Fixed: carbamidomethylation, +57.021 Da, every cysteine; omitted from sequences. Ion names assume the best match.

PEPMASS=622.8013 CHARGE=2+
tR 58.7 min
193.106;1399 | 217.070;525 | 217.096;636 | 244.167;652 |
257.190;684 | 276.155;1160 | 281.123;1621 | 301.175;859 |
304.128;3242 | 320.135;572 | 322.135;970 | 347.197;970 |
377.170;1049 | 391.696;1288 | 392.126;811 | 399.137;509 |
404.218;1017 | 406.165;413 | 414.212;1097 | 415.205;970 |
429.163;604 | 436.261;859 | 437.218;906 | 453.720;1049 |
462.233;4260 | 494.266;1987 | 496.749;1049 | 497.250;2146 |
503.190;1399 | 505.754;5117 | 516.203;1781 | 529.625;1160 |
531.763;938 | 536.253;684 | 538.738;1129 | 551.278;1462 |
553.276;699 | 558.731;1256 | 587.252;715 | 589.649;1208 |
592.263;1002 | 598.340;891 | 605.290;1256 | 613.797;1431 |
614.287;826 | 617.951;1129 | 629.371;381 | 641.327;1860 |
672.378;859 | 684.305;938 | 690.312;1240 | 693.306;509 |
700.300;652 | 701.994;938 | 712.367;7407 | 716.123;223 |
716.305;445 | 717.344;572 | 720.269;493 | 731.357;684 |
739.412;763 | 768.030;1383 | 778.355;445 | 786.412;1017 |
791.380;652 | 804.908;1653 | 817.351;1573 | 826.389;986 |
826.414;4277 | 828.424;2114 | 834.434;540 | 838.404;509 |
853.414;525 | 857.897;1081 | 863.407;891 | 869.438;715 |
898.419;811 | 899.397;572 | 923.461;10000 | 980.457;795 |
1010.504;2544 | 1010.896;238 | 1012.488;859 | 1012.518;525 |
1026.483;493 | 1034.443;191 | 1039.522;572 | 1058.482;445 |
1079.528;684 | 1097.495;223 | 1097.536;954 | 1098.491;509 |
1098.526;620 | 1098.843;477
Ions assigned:
- y2, 276.155
- y3, 347.197
- y4, 494.266
- y5, 641.327
- y6, 712.367
- y7, 826.414
- y8, 923.461
- y8^2, 462.233
- y9, 1010.504
- y9^2, 505.754
- y10, 1097.536
- b3, 322.135
- b8, 898.419
- b10, 1098.491
- y8-17^2, 453.720
- y9-18^2, 496.749
- y10-18, 1079.528
- b2-18, 217.096
- b3-18, 304.128
- b5-17, 516.203
- b6-17, 587.252
- parent-18^2, 613.797
- parent-17^2, 614.287
- int. AFFA, 437.218
Top hit: FSSPNAFFAEK
Match confidence: 99%
Also possible: none close
PTMs: none
Chemical formula: C59H81N13O17
Precursor mass error: +0.6 ppm
Explained intensity: 48%
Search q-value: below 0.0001

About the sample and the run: Source organism: Flavobacterium johnsoniae. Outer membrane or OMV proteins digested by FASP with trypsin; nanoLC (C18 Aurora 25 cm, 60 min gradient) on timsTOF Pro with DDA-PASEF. The sample: medium: CYE medium. Digestion protease: trypsin. The instrument in this experiment was timsTOF Pro.